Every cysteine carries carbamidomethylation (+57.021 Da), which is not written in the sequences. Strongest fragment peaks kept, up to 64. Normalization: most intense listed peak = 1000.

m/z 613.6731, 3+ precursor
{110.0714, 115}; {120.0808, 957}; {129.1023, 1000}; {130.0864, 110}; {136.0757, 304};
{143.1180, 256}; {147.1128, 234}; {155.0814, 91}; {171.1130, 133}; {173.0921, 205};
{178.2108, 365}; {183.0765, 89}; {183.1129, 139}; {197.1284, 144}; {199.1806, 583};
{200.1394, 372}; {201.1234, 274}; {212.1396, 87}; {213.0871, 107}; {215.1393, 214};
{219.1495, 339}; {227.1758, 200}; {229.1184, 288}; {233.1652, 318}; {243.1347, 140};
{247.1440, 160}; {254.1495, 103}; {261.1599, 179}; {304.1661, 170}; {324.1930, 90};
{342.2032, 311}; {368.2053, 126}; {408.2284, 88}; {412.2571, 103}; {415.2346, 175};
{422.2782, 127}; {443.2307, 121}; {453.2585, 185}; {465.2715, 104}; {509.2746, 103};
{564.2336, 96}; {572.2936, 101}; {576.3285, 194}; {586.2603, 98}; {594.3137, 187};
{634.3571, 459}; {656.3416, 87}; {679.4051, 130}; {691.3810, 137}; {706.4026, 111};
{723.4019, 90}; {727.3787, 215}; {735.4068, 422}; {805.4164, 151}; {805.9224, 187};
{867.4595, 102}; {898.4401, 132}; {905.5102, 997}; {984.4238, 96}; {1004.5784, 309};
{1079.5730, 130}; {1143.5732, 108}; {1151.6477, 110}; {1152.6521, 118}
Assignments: 147.1128 is y1, 422.2782 is y3, 634.3571 is y5, 735.4068 is y6, 368.2053 is y6++, 905.5102 is y8, 453.2585 is y8++, 1004.5784 is y9, 1151.6477 is y10, 576.3285 is y10++, 706.4026 is y12++, 129.1023 is y1-H2O, 130.0864 is y1-NH3, 200.1394 is a2, 304.1661 is internal FVG, 408.2284 is internal FIF, 120.0808 is imm(F), 1152.6521 is y10 M+1
Peptide: [Acetyl]-GKEAFIFVGITPDFKK - 0.99
PTMs: acetylation on the N-terminus; Chemical formula: C89H135N19O23; Theoretical neutral mass: 1837.9978 Da; Mass error: -0.2 ppm; Matched intensity: 44%; Neutral mass: 1837.997 Da; Stretches of unproven order: G1-A4, F5-I6, G9-I10, P12-D13, F14-K15

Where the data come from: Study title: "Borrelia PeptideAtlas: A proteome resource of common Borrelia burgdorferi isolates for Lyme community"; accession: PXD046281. Sample species: Borreliella burgdorferi. Recorded for this sample: run type: fraction series; strain: B31-5A4; extract: total proteome, high pH reversed-phase fractionation; fraction: fraction 11.